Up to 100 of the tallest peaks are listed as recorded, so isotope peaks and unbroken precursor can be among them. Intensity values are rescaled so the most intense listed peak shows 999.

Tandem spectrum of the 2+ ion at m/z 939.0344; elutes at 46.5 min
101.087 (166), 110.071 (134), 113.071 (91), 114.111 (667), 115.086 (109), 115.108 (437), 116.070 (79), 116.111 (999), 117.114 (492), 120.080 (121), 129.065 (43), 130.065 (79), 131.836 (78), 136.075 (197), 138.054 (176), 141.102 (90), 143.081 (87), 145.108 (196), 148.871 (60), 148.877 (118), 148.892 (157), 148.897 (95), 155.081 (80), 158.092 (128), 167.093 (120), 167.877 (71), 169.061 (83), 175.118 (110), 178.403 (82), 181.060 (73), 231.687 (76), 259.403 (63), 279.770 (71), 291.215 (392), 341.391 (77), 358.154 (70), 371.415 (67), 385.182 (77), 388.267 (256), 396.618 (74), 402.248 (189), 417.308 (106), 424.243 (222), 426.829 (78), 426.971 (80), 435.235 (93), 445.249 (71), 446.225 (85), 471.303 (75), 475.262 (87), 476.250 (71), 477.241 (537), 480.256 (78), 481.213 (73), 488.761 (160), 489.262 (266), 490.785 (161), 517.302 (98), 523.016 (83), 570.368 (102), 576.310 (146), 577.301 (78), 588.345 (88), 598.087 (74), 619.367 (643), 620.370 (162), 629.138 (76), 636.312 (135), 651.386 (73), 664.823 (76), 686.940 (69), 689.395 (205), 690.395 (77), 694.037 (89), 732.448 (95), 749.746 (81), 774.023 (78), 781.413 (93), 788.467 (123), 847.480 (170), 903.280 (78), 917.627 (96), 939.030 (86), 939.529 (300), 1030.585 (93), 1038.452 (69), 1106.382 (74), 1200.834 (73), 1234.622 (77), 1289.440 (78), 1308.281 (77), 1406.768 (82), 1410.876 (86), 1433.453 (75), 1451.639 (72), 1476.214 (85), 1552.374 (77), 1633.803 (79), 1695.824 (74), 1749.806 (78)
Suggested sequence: [+144.1021]-K[+144.1021]SDIDEIVLVGGSTR (confidence 99%)
PTMs: an iTRAQ 4-plex tag on the N-terminus and an iTRAQ 4-plex tag on K1; Chemical formula: C75[13C]6H141N21[15N]2O27; Theoretical neutral mass: 1876.0509 Da; Error: +1.8 ppm; Intensity explained: 40%; Backbone bonds with an ion: 9 of 14; Source protein: Endoplasmic reticulum chaperone BiP (HSPA5, P11021); Position in protein: 353-367; Protein's organism: Homo sapiens; Residues whose order the peaks leave open: S2-D3, E6-I7, G11-T14
Explained peaks: y1 = 175.12; y5 = 477.24; y6 = 576.31; y7 = 689.40; y8 = 788.47; y10 = 1030.59; b1 = 417.31; b3 = 619.37; b4 = 732.45; b5 = 847.48; b9^2+ = 651.39; y1-NH3 = 158.09; p^2+ = 939.03; intact tag = 145.11; tag reporter = 114.11; tag reporter = 115.11; tag reporter = 116.11; tag reporter = 117.11; b3 iso1 = 620.37; y7 iso1 = 690.40

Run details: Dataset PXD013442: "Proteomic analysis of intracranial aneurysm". Taxon: Homo sapiens. Sample details: material: brain vessel tissue; groups in itraq mix: control and three intracranial aneurysm subgroups (pooled). The proteins were cleaved with trypsin. Recorded with HCD fragmentation (instrument: LTQ Orbitrap).